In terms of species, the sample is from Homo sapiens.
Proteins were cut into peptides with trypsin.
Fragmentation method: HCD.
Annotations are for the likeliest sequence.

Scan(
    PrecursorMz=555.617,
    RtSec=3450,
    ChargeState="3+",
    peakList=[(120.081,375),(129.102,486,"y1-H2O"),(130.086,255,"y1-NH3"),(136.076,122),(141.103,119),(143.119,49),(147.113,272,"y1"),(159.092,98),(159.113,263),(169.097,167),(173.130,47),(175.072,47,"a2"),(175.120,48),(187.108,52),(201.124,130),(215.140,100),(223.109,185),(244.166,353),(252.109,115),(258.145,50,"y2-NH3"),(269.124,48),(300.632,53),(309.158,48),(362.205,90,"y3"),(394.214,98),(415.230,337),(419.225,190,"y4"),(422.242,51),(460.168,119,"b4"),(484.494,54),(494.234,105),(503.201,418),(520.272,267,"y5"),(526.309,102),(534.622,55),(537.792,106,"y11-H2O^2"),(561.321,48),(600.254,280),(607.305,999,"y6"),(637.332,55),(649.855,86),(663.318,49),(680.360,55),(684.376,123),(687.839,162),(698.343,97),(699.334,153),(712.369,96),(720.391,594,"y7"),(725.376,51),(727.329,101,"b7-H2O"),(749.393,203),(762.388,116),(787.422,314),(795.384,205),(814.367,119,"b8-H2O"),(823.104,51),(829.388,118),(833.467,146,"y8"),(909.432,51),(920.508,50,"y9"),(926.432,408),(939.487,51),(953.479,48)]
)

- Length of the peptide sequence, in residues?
  Length: 16 residues.

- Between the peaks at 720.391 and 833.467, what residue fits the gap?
  With a residue mass of 113.084, leucine or isoleucine (L/I) matches the gap of 113.076.

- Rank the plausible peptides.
  DSQELTASLLSTGSQK
Probability correct: 99%

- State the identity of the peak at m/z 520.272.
  m/z 520.272 is due to y5, that is, the last 5 residues (TGSQK), charge 1+.

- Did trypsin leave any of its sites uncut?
  Missed sites: 0.

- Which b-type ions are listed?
  b4.